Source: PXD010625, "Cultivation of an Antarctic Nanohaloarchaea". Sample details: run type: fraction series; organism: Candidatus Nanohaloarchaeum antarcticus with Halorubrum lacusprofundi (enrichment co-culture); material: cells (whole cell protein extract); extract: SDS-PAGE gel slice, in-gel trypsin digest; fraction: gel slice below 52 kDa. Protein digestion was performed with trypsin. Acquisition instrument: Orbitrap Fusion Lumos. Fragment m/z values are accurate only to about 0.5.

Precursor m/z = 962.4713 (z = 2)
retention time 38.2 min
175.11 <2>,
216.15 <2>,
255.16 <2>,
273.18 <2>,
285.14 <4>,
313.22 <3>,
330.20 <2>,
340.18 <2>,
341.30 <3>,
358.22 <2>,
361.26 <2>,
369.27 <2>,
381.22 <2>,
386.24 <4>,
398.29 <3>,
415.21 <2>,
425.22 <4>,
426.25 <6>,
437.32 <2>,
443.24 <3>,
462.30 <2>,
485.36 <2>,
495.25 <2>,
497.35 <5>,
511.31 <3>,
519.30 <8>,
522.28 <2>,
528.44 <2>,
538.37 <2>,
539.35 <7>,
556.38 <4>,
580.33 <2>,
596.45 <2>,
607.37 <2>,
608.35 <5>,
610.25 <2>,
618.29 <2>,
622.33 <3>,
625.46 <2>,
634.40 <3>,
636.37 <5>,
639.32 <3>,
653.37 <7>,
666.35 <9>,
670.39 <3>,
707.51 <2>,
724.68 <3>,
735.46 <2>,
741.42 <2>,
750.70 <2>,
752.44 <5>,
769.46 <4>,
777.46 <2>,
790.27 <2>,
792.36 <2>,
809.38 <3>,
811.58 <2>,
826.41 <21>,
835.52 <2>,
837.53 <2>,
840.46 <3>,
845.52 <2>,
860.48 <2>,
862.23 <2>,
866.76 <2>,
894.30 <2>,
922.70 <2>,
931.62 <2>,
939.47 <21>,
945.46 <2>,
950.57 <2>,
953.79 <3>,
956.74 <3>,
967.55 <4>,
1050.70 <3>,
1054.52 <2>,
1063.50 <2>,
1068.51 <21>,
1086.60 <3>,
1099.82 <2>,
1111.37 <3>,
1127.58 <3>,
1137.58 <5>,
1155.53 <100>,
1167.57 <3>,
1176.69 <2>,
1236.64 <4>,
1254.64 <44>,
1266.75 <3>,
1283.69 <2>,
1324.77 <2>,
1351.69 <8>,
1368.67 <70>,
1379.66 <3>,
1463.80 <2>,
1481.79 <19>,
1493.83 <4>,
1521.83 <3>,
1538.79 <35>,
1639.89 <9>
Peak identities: 1155.53 y9; 1368.67 y11; 1254.64 y10; 1538.79 y13; 826.41 y6; 939.47 y7; 1068.51 y8; 1481.79 y12; 1639.89 y14; 666.35 y5; 519.30 y4; 1351.69 y11-NH3; 539.35 b6-NH3; 653.37 b7-NH3; 426.25 b5-NH3; 752.44 b8-NH3; 1137.58 y9-H2O; 285.14 b3; 556.38 b6; 425.22 b5-H2O; 386.24 b4; 1236.64 y10-H2O; 769.46 b8; 967.55 b10-H2O; 670.39 b7; 1521.83 y13-NH3; 809.38 y6-NH3; 443.24 b5; 462.30 y3; 538.37 b6-H2O; 528.44 a6; 361.26 y2; 1463.80 y12-H2O; 369.27 b4-NH3; 175.11 y1
Assignment: LGNTGLNVSELC(+57.02)FGTWR
Certainty: 99%
Mods: carbamidomethylation on C12
Precursor mass error: -1.5 ppm
Matched intensity: 74%
Backbone bonds with an ion: 14 of 16
Precursor neutral mass: 1922.928 Da
Order taken from the database: L1-N3